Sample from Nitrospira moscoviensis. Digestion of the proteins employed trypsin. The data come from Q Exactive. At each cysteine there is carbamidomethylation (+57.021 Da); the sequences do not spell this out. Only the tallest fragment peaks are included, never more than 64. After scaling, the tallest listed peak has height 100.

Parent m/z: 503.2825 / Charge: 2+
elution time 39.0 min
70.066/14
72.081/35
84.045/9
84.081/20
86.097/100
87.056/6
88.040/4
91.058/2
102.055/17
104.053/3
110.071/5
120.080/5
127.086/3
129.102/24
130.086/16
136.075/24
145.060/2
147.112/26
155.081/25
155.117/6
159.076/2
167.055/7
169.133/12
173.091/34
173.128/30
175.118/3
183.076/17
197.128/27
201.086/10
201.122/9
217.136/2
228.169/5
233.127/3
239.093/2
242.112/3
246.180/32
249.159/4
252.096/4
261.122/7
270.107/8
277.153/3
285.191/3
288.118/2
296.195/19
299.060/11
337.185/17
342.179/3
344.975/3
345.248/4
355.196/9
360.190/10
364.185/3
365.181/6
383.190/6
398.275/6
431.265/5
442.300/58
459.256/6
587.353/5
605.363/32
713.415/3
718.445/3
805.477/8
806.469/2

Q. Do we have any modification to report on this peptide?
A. Nope.

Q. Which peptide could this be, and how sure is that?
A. {"EASLYPVVK": "99%"}

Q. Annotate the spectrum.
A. imm(L/I) (86.10), y4 (442.30), imm(V) (72.08), a2 (173.09), y5 (605.36), y2 (246.18), int(SL-CO) (173.13), int(PV) (197.13), y1 (147.11), y1-H2O (129.10), imm(Y) (136.08), imm(K-NH3) (84.08), int(PVV) (296.20), a1 (102.06), b2-H2O (183.08), y1-NH3 (130.09), imm(P) (70.07), int(PV-CO) (169.13), int(YPV) (360.19), b2 (201.09), int(SL) (201.12), imm(E-H2O) (84.05), b3-H2O (270.11), y7 (805.48), int(YP) (261.12), b4-H2O (383.19), int(YPVV) (459.26), y2-H2O (228.17), int(LY-CO) (249.16), y3 (345.25), y6 (718.45), int(YP-CO) (233.13), int(SLY) (364.19), int(LY) (277.15), int(AS) (159.08), b3 (288.12)

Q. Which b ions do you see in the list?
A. b2 and b3.